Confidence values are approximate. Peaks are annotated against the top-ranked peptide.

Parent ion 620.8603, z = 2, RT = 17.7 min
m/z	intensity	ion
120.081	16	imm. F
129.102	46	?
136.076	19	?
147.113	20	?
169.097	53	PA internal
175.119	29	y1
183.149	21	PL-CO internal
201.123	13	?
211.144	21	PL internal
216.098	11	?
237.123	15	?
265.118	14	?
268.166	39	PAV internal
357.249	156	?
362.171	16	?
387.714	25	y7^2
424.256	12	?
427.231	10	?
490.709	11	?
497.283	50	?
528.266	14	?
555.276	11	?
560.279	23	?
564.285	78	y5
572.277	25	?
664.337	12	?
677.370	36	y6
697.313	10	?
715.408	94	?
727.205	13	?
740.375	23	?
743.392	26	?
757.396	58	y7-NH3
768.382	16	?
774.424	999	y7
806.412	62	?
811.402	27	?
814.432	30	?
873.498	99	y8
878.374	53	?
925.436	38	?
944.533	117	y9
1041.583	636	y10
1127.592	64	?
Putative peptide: AKPAVPLGANFR
Estimated confidence: 0.99
Modified residues: none
Precursor error: -2.2 ppm
Matched intensity: 70%
Backbone bonds with an ion: 7 of 11
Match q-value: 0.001
Precursor neutral mass: 1239.706 Da

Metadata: Sample from Polytomella sp. SAG 198.80. Conditions of this sample: strain: SAG 198.80; material: cells; medium: HBP medium with butyrate (1 gC/L); time: exponential growth phase. Peptides were produced with trypsin as the protease. Acquisition was done on Q Exactive HF.